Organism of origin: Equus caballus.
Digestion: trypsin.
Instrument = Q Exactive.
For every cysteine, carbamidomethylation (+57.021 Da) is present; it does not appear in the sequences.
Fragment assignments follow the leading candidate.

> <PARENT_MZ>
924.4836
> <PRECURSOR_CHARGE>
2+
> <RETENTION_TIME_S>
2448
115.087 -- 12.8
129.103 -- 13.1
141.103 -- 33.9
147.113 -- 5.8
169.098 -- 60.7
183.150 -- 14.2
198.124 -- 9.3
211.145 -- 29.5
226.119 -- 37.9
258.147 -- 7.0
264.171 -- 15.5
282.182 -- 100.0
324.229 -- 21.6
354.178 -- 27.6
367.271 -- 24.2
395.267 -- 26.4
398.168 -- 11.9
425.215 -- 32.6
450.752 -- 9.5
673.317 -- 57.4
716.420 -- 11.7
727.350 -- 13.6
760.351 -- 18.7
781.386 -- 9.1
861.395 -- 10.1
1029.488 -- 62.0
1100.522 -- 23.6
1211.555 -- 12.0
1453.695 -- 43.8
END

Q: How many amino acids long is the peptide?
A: 19 residues long.

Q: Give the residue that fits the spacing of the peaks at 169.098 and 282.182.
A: For a gap of 113.084, the match is leucine or isoleucine (L/I), with residue mass 113.084.

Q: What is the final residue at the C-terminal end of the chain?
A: Lysine, i.e. K.

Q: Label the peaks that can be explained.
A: 147.113 y1 +K; 673.317 y7; 760.351 y8 +S; 861.395 y9 +T; 1029.488 y11 +PA; 1100.522 y12 +A; 1453.695 y15 +PQQ; 727.350 y15^2+; 169.098 b2 +AP; 282.182 b3 +L; 395.267 b4 +L; 129.103 y1-18; 258.147 y2-18; 1211.555 y13-17; 264.171 b3-18; 141.103 a2; 367.271 a4; 183.150 internal PL-28; 198.124 internal PQ-28; 211.145 internal PL; 226.119 internal PQ; 324.229 internal PLL; 354.178 internal PQQ; 398.168 internal PGGAD; 425.215 internal PQQA

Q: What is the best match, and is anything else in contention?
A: APLLPQQAPATSPGGADEK
Conf.: 99%

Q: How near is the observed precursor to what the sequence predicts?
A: The m/z should be 924.4785 in theory, so the error is +5.5 ppm.